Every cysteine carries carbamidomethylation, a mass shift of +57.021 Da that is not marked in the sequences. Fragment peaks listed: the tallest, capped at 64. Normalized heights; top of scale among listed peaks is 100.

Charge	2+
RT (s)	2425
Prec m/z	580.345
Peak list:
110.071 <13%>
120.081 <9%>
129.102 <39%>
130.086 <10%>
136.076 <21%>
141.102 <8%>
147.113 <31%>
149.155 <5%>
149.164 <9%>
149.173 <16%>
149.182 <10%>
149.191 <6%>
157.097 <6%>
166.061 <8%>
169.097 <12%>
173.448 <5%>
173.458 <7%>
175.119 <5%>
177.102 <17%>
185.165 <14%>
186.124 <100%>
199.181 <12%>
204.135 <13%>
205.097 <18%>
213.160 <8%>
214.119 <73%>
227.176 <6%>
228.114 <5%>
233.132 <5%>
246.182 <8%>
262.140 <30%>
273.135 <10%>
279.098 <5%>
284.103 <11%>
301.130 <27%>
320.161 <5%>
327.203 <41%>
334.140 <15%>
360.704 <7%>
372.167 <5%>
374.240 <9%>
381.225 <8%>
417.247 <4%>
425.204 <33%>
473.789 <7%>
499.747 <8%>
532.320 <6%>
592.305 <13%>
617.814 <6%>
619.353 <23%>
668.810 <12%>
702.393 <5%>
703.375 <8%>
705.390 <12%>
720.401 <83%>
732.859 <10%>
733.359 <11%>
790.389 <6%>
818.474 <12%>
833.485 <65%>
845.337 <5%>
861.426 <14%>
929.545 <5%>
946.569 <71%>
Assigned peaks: y1 = 147.113, y4 = 532.320, y5 = 619.353, y6 = 720.401, y6++ = 360.704, y7 = 833.485, y7++ = 417.247, y8 = 946.569, y8++ = 473.789, b2 = 214.119, b3 = 327.203, y1-H2O = 129.102, y1-NH3 = 130.086, y6-H2O = 702.393, y6-NH3 = 703.375, y8-NH3 = 929.545, a2 = 186.124, int VL-CO = 185.165, int LI-CO = 199.181, int VL = 213.160, int LI = 227.176
Best match: NVLITSQTRK
How sure: 99%
PTMs: none; Theoretical neutral mass: 1158.6721 Da; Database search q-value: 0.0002; Protein: Disulfide isomerase (HMPREF0397_0026, D5R9Z1); Protein positions: 389-398; Taxon: Fusobacterium nucleatum; Residues the ladder does not order: N1-V2, Q7-R9

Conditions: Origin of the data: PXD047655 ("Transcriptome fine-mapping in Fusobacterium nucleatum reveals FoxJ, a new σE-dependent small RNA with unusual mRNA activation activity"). Organism: Fusobacterium nucleatum subsp. nucleatum ATCC 23726. Sample conditions: strain: ATCC 23726; material: cells; genome: NZ_CP028109.1. The digest was prepared with trypsin. Mass spectrometer: Orbitrap Fusion. Fragmentation method: HCD.